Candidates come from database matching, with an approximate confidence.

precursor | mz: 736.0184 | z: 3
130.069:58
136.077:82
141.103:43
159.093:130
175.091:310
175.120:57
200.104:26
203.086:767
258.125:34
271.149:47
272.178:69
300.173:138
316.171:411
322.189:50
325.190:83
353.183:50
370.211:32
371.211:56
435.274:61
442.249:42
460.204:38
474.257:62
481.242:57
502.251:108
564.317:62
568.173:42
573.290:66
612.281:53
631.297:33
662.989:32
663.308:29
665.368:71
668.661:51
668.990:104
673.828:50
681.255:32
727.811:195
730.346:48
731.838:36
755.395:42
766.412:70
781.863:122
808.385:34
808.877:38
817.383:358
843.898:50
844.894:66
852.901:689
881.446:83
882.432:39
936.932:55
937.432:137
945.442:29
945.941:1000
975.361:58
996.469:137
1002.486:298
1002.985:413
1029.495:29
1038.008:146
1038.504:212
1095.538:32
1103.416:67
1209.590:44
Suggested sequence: MAIWAATDHNVDN[Deamidated]TTEIFR (confidence 99%)
PTMs: deamidation on N13 | Elemental formula: C96H144N26O32S | Mass error: +7.8 ppm | Cleavages seen: 17 of 18 | From protein: Procollagen galactosyltransferase 2 (COLGALT2, Q8IYK4) | Position in protein: 85-103 | Measured neutral mass: 2205.033 Da
Fragment matches: {"159.09": "immonium W", "175.09": "a2", "175.12": "y1", "203.09": "b2", "258.13": "internal-WA", "272.18": "internal-IW-CO", "300.17": "internal-IW", "316.17": "b3", "322.19": "y2", "371.21": "internal-AIW", "435.27": "y3", "442.25": "internal-AIWA", "474.26": "a4", "502.25": "b4", "564.32": "y4", "573.29": "b5", "663.31": "b12^2+", "665.37": "y5", "668.66": "y17^3+", "668.99": "y17^3+ 13C", "673.83": "y11^2+", "730.35": "parent-NH3^3+", "766.41": "y6", "781.86": "y13^2+", "808.39": "y14-H2O^2+", "808.88": "y14-NH3^2+", "817.38": "y14^2+", "843.90": "y15-H2O^2+", "852.90": "y15^2+", "881.45": "y7", "936.93": "y16-H2O^2+", "937.43": "y16-NH3^2+", "945.94": "y16^2+", "996.47": "y8", "1002.49": "y17^2+", "1002.99": "y17^2+ 13C", "1029.50": "y18-NH3^2+", "1038.01": "y18^2+", "1038.50": "y18^2+ 13C", "1095.54": "y9", "1209.59": "y10"}

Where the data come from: This sample is of Homo sapiens origin. Proteins were proteolysed with trypsin. Method used for fragmentation: HCD.